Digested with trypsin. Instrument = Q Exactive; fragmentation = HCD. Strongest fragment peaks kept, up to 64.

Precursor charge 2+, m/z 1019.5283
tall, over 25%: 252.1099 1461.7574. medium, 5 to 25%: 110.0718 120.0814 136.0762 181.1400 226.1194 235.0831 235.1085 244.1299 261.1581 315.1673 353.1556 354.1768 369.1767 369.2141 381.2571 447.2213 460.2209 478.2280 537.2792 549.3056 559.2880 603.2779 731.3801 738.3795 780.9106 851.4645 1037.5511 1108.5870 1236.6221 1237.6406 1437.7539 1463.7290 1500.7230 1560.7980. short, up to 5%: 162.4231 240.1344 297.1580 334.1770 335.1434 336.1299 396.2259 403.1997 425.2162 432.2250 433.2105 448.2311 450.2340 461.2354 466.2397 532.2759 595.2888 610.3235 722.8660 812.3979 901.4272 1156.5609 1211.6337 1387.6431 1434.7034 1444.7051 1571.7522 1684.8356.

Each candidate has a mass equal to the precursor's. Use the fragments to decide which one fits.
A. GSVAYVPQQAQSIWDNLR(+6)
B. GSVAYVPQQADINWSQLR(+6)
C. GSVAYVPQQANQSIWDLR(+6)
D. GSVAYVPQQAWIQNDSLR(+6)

D
b and y ions that find a matching peak: 11 for A, 11 for B, 11 for C and 15 for D.

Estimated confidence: firm, 99%
Ion assignments:
181.1400 → y1+
381.2571 → y3+
610.3235 → y5+
738.3795 → y6+
851.4645 → y7+
1037.5511 → y8+
1108.5870 → y9+
1236.6221 → y10+
1461.7574 → y12+
731.3801 → y12++
1560.7980 → y13+
780.9106 → y13++
244.1299 → b3+
315.1673 → b4+
478.2280 → b5+
1444.7051 → y12-NH3+
722.8660 → y12-NH3++
226.1194 → b3-H2O+
297.1580 → b4-H2O+
460.2209 → b5-H2O+
559.2880 → b6-H2O+
450.2340 → a5+
235.1085 → internal-AY
334.1770 → internal-VAY
354.1768 → internal-PQQ
425.2162 → internal-PQQA
136.0762 → immonium Y